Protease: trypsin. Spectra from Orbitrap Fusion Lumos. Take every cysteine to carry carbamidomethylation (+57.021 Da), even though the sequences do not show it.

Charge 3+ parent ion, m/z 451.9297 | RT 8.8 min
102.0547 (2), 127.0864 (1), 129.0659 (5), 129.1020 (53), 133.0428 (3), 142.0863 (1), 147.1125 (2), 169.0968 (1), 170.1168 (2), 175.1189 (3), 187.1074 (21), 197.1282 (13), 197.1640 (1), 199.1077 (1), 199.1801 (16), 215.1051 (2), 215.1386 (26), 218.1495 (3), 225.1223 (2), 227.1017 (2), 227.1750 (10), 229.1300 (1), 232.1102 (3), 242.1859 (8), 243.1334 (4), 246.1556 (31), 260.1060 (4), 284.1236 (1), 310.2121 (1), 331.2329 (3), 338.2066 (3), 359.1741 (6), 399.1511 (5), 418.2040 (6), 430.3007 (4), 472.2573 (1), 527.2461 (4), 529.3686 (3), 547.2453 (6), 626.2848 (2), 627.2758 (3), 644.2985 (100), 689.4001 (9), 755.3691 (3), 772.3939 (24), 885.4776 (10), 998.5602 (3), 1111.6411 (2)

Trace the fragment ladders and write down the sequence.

With a charge of 3+, the precursor at m/z 451.9297 amounts to 1352.767 Da as a neutral molecule.

With water plus a proton (19.018) as the starting point, the y ladder from the C-terminus reads:
y1 175.1189: +156.1011 = R
y2 246.1556: +71.0367 = A
y4 418.2040: +172.0484 = a mass that would fit D + G
y5 547.2453: +129.0413 = E
y6 644.2985: +97.0532 = P
y7 772.3939: +128.0954 = K
y8 885.4776: +113.0837 = L/I
y9 998.5602: +113.0826 = L/I
y10 1111.6411: +113.0809 = L/I
Spacing between the final y ion and MH+: 242.13 = a mass that would fit E + L/I, or K + N

What the steps support is [242.13]LLLKPE[172.0484]AR; they leave the rest open. Read L as L or I.

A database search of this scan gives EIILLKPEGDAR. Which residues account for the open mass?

242.13 = EI (calculated 242.127)
172.0484 = GD (calculated 172.048)
The peptide's calculated mass is 1352.766 Da.

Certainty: high
Fragment matches:
175.1189 → y1
246.1556 → y2
418.2040 → y4
547.2453 → y5
644.2985 → y6
772.3939 → y7
885.4776 → y8
998.5602 → y9
1111.6411 → y10
243.1334 → b2
229.1300 → y2-NH3
626.2848 → y6-H2O
627.2758 → y6-NH3
755.3691 → y7-NH3
225.1223 → b2-H2O
338.2066 → b3-H2O
102.0547 → a1
215.1386 → a2
199.1077 → int(PE-CO)
199.1801 → int(II-CO)
227.1017 → int(PE)
227.1750 → int(II)
242.1859 → int(LK)
284.1236 → int(PEG)
399.1511 → int(PEGD)